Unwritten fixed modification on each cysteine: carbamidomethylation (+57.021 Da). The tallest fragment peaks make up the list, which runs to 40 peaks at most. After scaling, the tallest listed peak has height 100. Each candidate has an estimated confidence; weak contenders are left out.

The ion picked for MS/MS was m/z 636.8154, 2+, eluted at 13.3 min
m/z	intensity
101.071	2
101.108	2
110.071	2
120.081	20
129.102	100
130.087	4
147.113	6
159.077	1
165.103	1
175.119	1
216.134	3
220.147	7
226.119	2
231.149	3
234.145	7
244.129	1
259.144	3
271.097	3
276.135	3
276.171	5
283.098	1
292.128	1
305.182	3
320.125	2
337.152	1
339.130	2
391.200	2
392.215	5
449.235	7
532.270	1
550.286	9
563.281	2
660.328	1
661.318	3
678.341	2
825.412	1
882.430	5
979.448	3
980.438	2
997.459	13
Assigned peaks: 147.113 -> y1, 234.145 -> y2, 305.182 -> y3, 392.215 -> y4, 449.235 -> y5, 550.286 -> y6, 678.341 -> y7, 825.412 -> y8, 882.430 -> y9, 997.459 -> y10, 563.281 -> y11++, 276.171 -> b2, 391.200 -> b3, 129.102 -> y1-H2O, 130.087 -> y1-NH3, 216.134 -> y2-H2O, 532.270 -> y6-H2O, 660.328 -> y7-H2O, 661.318 -> y7-NH3, 979.448 -> y10-H2O, 980.438 -> y10-NH3, 259.144 -> b2-NH3, 159.077 -> int(TG), 244.129 -> int(KN(deam)), 276.135 -> int(FQ), 320.125 -> int(N(deam)GF), 101.071 -> Q immonium, 101.108 -> K immonium, 120.081 -> F immonium
Plausible peptides:
- FKN(deam)GFQTGSASK: 0.99
Modifications: deamidation on N3; Matched intensity: 90%; Backbone bonds with an ion: 11 of 11; From protein: Large ribosomal subunit protein eL37A (RPL37A, P49166); Taxon: Saccharomyces cerevisiae; Precursor neutral mass: 1271.616 Da; Order not shown by the fragments: none

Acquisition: This sample is of Saccharomyces cerevisiae origin. Experimental condition: strain: BY4741; material: anti-HA immunoprecipitate of cell lysate; genotype: rub1 deletion expressing HA-tagged P. falciparum NEDD8; treatment: anti-HA immunoprecipitation; medium: YPD; extract: in-gel tryptic digest. Protease for the digest: trypsin. Setup: Q Exactive HF, HCD.